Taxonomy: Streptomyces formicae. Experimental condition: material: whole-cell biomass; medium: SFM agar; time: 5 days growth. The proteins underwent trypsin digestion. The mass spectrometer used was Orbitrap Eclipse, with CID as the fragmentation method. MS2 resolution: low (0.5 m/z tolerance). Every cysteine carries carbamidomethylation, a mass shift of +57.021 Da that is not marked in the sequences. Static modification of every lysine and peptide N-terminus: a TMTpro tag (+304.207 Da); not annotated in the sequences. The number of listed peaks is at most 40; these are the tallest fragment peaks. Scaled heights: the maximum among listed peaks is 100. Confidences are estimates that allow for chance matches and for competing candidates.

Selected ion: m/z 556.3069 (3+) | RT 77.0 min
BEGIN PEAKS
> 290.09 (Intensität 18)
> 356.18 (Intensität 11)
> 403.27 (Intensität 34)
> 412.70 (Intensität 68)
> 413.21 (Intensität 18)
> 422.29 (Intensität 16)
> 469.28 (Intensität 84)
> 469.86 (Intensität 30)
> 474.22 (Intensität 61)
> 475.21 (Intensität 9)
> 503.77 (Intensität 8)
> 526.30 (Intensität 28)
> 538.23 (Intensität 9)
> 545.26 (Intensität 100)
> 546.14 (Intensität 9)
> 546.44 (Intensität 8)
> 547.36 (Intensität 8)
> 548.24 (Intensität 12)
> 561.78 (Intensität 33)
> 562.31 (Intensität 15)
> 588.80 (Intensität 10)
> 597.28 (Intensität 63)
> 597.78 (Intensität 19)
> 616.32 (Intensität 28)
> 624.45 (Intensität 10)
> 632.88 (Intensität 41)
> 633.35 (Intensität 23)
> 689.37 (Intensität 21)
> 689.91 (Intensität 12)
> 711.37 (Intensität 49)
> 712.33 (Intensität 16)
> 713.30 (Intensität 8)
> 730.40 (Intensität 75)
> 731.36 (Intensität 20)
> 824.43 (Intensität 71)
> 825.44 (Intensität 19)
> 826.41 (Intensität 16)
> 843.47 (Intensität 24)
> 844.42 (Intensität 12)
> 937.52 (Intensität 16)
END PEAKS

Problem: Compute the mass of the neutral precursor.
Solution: 1665.899 Da = 3 × (m/z − 1.00728).

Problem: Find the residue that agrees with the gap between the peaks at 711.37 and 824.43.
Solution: A gap of 113.06 fits leucine or isoleucine (L/I), residue mass 113.08.

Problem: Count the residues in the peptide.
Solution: 12 residues in total.

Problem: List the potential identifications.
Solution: ENYLLNAAALDR (near certain, 99%)

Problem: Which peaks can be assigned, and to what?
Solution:
| m/z | ion |
|---|---|
| 290.09 | y2 |
| 403.27 | y3 |
| 474.22 | y4 |
| 545.26 | y5 |
| 616.32 | y6 |
| 730.40 | y7 |
| 843.47 | y8 |
| 422.29 | y8(2+) |
| 548.24 | b2 |
| 711.37 | b3 |
| 824.43 | b4 |
| 937.52 | b5 |
| 526.30 | b6(2+) |
| 561.78 | b7(2+) |
| 597.28 | b8(2+) |
| 632.88 | b9(2+) |
| 689.37 | b10(2+) |
| 413.21 | y8-18(2+) or b4(2+) |
| 475.21 | y4 13C |
| 546.14 | y5 13C |
| 712.33 | b3 13C |
| 731.36 | y7 13C |
| 825.44 | b4 13C |
| 844.42 | y8 13C |

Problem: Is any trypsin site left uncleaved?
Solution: There are none.

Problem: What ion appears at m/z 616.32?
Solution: Assignment for m/z 616.32: y6, i.e. the last 6 residues (AAALDR), charge 1+.